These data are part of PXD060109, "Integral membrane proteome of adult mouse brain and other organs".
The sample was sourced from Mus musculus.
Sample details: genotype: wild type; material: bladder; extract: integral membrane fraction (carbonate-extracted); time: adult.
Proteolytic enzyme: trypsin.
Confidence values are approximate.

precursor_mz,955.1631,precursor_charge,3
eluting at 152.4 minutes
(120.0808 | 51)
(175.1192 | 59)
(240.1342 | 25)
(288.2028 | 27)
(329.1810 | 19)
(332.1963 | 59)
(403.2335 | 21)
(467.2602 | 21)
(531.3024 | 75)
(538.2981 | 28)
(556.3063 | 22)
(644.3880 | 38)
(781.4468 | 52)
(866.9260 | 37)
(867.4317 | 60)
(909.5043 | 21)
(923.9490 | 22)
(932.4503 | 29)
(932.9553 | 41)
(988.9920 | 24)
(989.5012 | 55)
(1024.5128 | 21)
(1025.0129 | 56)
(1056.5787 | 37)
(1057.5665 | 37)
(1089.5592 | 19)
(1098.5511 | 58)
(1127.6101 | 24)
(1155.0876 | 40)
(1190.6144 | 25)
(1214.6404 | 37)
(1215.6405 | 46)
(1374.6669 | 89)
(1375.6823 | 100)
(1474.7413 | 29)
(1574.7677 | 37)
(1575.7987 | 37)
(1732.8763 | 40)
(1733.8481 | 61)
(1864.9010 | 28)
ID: GAVGSLALFALMGTTVC[Carbamidomethyl]SAFQHLGWIR, very strong, 99%
Formula: C130H203N35O34S2
Calculated mass: 2862.4673 Da
Precursor neutral mass: 2862.467 Da
What each peak is: y1 at 175.1192; y2 at 288.2028; y4 at 531.3024; y5 at 644.3880; y6 at 781.4468; y7 at 909.5043; y8 at 1056.5787; y9 at 1127.6101; y10 at 1214.6404; y11 at 1374.6669; y13 at 1574.7677; y15 at 1732.8763; y15 2+ at 866.9260; y16 2+ at 932.4503; y17 2+ at 988.9920; y18 2+ at 1024.5128; b7 at 556.3063; y16-NH3 2+ at 923.9490; b6-H2O at 467.2602; b7-H2O at 538.2981; internal GSLA at 329.1810; internal ALF at 332.1963; internal ALFA at 403.2335; immonium F at 120.0808; y15 2+ iso1 at 867.4317; y16 2+ iso1 at 932.9553; y17 2+ iso1 at 989.5012; y10 iso1 at 1215.6405